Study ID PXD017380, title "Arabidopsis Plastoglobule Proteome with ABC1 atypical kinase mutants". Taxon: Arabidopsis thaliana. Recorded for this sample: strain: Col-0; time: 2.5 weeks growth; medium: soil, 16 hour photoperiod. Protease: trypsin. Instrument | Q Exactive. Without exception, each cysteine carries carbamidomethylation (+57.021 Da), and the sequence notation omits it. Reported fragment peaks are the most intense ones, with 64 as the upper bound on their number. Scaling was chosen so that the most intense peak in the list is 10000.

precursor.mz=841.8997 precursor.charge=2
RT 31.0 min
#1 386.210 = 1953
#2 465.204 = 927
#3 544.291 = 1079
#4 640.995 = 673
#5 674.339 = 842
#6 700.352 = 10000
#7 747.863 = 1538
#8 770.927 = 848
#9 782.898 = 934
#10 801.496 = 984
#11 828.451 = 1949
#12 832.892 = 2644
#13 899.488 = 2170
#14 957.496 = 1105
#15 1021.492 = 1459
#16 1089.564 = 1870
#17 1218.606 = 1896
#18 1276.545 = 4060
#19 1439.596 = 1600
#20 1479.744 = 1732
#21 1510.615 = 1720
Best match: TSFEEW(kyn)AKPGHFSR, probability 40%
Measured neutral mass: 1681.785 Da
What each peak is: b_4 465.20 | y_6 700.35 | y_12²⁺ 747.86 | y_7 828.45 | prec-H2O²⁺ 832.89 | y_8 899.49 | y_9 1089.56 | y_10 1218.61